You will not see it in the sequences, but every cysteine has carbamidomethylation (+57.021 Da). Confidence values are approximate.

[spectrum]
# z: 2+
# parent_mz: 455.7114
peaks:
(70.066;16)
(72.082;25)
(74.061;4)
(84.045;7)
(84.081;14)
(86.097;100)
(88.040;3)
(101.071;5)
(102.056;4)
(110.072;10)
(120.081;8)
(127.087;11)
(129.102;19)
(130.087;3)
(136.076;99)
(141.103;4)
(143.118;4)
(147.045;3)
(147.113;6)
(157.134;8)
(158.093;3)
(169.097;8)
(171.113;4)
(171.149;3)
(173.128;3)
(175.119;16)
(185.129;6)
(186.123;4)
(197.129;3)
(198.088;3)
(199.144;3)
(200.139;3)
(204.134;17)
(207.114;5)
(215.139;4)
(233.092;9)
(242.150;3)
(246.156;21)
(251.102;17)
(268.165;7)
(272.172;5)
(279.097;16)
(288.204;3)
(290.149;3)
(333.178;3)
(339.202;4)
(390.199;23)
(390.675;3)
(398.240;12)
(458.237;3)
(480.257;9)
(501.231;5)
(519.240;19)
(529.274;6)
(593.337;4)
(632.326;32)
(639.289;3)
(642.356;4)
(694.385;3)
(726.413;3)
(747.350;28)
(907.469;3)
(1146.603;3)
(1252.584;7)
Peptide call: YDLEGEGK - very high, 99%
Modifications: none
Mass error: +0.3 ppm
Backbone bonds with an ion: 7 of 7
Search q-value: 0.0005
Protein's organism: Pseudomonas aeruginosa
Measured neutral mass: 909.408 Da
Order taken from the database: none
Fragment ions:
ion	m/z
immonium E-H2O	84.045
immonium K-NH3	84.081
immonium L/I	86.097
immonium D	88.040
immonium E	102.056
y1-H2O	129.102
y1-NH3	130.087
immonium Y	136.076
y1	147.113
y2-H2O	186.123
y2	204.134
a2	251.102
b2	279.097
y3	333.178
y4	390.199
y5-H2O	501.231
y5	519.240
y6	632.326
y7	747.350

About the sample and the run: The sample was obtained from Pseudomonas aeruginosa BWHPSA046. Conditions of this sample: strain: PAO1; material: total cell lysate; extract: streptavidin enrichment of desthiobiotin-clicked proteins. Protease used: trypsin. Instrument used: Q Exactive Plus. Multiply charged fragments may be listed at their singly charged m/z, since the data were charge-deconvoluted.